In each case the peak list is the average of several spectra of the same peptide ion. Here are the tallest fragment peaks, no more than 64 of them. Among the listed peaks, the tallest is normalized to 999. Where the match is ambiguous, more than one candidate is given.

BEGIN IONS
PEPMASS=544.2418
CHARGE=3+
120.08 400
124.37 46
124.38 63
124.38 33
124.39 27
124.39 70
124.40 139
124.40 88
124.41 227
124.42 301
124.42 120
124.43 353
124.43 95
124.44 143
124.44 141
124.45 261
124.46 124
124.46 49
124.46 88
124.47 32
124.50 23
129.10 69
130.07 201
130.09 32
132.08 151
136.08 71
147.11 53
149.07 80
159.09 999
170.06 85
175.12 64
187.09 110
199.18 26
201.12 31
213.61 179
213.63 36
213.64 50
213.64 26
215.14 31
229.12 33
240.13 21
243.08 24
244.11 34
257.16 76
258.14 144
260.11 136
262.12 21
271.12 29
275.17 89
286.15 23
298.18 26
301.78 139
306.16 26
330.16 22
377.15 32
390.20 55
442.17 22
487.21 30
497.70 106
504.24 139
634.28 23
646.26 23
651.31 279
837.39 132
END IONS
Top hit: MQFGSGWWFNDQK
Chance of being right: 0.99
Competing matches: none
PTMs: none
Elemental formula: C76H99N19O20S
Explained intensity: 40%
Protein match: Uronate isomerase (uxaC, P0A8G3)
Organism: Escherichia coli
Order taken from the database: M1-Q2, F3-W7
Peak assignments: 147.11 (y1+); 275.17 (y2+); 390.20 (y3+); 504.24 (y4+); 651.31 (y5+); 837.39 (y6+); 260.11 (b2+); 129.10 (y1-H2O+); 130.09 (y1-NH3+); 257.16 (y2-H2O+); 258.14 (y2-NH3+); 487.21 (y4-NH3+); 244.11 (y4-NH3++); 634.28 (y5-NH3+); 243.08 (b2-NH3+); 377.15 (internal-FND); 120.08 (F immonium); 159.09 (W immonium)

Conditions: The sample comes from Escherichia coli. Fragmentation type: HCD.